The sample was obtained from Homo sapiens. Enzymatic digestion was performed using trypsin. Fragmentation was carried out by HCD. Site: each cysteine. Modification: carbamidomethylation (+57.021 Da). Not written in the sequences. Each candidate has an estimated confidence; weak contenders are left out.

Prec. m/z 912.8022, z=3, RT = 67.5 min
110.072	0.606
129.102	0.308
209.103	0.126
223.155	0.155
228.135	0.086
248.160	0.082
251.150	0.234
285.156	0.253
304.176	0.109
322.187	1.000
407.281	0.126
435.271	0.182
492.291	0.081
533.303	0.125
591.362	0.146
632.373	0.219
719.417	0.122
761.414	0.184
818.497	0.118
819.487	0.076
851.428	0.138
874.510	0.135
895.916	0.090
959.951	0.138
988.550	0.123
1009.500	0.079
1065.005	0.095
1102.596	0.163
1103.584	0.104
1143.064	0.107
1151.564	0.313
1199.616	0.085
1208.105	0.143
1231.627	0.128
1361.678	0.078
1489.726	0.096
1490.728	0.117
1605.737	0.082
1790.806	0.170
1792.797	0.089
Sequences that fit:
1) LAHLGVQVKGEDEEENNLEVRETK - near certain, 99%
PTMs: none | Chemical formula: C115H190N34O43 | Theoretical neutral mass: 2735.3726 Da | Mass error: +4.4 ppm | Matched intensity: 91% | Backbone bonds with an ion: 17 of 23 | Source protein: Dolichyl-diphosphooligosaccharide--protein glycosyltransferase subunit 1 (RPN1, P04843) | Position in protein: 81-104 | Order not fixed by the main ion series: L1-A2, G10-D12, R21-E22, T23-K24
Labelled peaks: b3 322.187, imm(H) 110.072, y20++ 1151.564, y1-H2O 129.102, int GVQ 285.156, int HL 251.150, y5 632.373, y6 761.414, b4 435.271, y15 1790.806, y9 1102.596, int HL-CO 223.155, b6 591.362, y21++ 1208.105, y16++ 959.951, y22+++ 851.428, y7 874.510, y10 1231.627, int AH 209.103, y4 533.303, y8 988.550, b7 719.417, b8 818.497, y12 iso1 1490.728, b3-H2O 304.176, y20-NH3++ 1143.064, y12 1489.726, y18-NH3++ 1065.005, y15++ 895.916, int VQ 228.135, y2 248.160, b5 492.291, y17++ 1009.500